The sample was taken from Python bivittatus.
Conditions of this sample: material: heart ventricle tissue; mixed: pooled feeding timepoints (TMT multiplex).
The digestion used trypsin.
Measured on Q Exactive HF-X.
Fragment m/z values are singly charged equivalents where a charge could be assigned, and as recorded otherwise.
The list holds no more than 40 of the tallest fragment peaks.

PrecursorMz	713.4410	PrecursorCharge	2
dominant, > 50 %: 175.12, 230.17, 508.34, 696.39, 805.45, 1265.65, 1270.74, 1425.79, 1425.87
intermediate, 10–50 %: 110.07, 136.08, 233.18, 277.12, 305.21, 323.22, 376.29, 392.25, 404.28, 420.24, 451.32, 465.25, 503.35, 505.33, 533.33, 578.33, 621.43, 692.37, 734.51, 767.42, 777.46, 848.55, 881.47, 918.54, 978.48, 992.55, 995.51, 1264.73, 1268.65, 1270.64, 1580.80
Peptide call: (+304.21)-C(+57.02)INLIGK(+304.21) (confidence 80%); or (+304.21)-C(+57.02)LNLIGK(+304.21) (confidence 15%)
Mass alone cannot separate the I and L versions.
Neutral mass: 1424.867 Da
Interpreted peaks (top candidate): 305.21 whole tag | 451.32 y1+ | 465.25 b1+ | 508.34 y2+ | 578.33 b2+ | 621.43 y3+ | 692.37 b3+ | 734.51 y4+ | 777.46 a4+ | 805.45 b4+ | 848.55 y5+ | 918.54 b5+ | 1425.87 precursor+